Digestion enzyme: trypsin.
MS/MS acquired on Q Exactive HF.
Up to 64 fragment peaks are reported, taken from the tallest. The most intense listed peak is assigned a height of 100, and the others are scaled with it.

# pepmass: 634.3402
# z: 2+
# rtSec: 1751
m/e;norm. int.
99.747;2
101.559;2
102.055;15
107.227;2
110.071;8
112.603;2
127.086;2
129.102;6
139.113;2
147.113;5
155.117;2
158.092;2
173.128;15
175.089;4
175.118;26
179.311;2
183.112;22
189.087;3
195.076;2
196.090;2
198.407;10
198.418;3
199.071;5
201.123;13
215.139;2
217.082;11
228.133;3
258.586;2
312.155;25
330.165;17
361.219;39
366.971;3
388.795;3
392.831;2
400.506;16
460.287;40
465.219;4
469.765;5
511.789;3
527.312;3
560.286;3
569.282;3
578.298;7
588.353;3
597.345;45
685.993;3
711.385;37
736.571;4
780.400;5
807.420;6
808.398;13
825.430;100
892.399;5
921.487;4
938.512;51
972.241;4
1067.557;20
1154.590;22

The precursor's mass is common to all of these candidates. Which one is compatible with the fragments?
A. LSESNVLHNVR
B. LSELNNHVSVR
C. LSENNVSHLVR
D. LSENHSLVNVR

B, peptide LSELNNHVSVR.

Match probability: 99%
Fragment annotation: imm E = 102.055, imm H = 110.071, y1-NH3 = 158.092, a2 = 173.128, y1 = 175.118, b2-H2O = 183.112, internal-SE-CO = 189.087, internal-SE-H2O = 199.071, b2 = 201.123, internal-SE = 217.082, internal-LN = 228.133, b3-H2O = 312.155, b3 = 330.165, y3 = 361.219, y4 = 460.287, internal-NNHV = 465.219, y8 2+ = 469.765, y10-NH3 2+ = 569.282, y5 = 597.345, y6 = 711.385, a7 = 780.400, y7-H2O = 807.420, b7 = 808.398, y7 = 825.430, y8-NH3 = 921.487, y8 = 938.512, y9 = 1067.557, y10 = 1154.590